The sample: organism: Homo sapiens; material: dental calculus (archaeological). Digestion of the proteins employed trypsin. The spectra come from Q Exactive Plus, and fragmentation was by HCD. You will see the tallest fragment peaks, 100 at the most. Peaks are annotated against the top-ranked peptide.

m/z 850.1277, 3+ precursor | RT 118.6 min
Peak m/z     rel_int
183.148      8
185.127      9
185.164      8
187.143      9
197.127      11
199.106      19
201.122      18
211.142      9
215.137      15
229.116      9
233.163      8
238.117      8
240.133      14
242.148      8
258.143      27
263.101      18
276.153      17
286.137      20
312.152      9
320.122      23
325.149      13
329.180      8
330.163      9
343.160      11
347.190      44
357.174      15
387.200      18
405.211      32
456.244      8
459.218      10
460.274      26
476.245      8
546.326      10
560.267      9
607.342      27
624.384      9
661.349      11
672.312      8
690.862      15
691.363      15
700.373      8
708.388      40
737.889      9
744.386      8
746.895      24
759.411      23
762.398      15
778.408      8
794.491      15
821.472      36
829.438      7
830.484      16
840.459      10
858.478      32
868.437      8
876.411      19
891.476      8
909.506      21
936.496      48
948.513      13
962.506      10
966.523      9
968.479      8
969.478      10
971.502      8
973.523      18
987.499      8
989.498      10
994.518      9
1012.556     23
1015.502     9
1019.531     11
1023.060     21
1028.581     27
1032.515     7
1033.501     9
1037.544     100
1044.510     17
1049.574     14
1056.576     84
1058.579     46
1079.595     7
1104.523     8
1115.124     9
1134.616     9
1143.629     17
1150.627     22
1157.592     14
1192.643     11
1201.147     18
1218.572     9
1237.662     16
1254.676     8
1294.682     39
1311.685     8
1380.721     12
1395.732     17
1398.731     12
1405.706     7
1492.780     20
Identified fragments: 1037.544 -> y9, 1056.576 -> b10, 936.496 -> y8, 1058.579 -> y20++, 347.190 -> y3, 708.388 -> y6, 1294.682 -> y12, 821.472 -> y7, 858.478 -> b8, 258.143 -> y2-H2O, 607.342 -> y5, 1028.581 -> a10, 460.274 -> y4, 746.895 -> y14++, 320.122 -> b3, 759.411 -> b7, 1150.627 -> y10, 1023.060 -> y19++, 286.137 -> int(DGL), 1492.780 -> y14, 199.106 -> int(PT), 263.101 -> b2, 1201.147 -> y23++, 201.122 -> int(SL), 973.523 -> y18++, 1395.732 -> y13, 1143.629 -> y22++, 276.153 -> y2, 1237.662 -> y11, 830.484 -> a8, 691.363 -> y6-NH3, 690.862 -> b14-H2O++, 215.137 -> int(LT), 357.174 -> int(DGLA), 1049.574 -> y20-H2O++, 1398.731 -> b14, 1380.721 -> b14-H2O, 1019.531 -> y9-H2O, 343.160 -> int(PTGS), 197.127 -> int(VP), 962.506 -> b19-H2O++, 840.459 -> b8-H2O, 229.116 -> int(DL), 330.163 -> y3-NH3, 1134.616 -> y22-H2O++, 185.127 -> int(LA), 1115.124 -> y21++, 187.143 -> int(LT-CO), 737.889 -> y14-H2O++, 456.244 -> int(PTGSL), 242.148 -> int(GLA), 971.502 -> b19++, 1311.685 -> b13, 329.180 -> y3-H2O, 1254.676 -> b12
Best match: FDGLAVRVPTPTGSLTDLTFIAEK
Assignment confidence: firm, 99%
Elemental formula: C116H186N28O36
Calculated monoisotopic mass: 2547.3585 Da
Precursor error: +1.1 ppm
Bond coverage: 21 of 23
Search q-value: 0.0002
Measured neutral mass: 2547.361 Da
Stretches of unproven order: P9-T10, E23-K24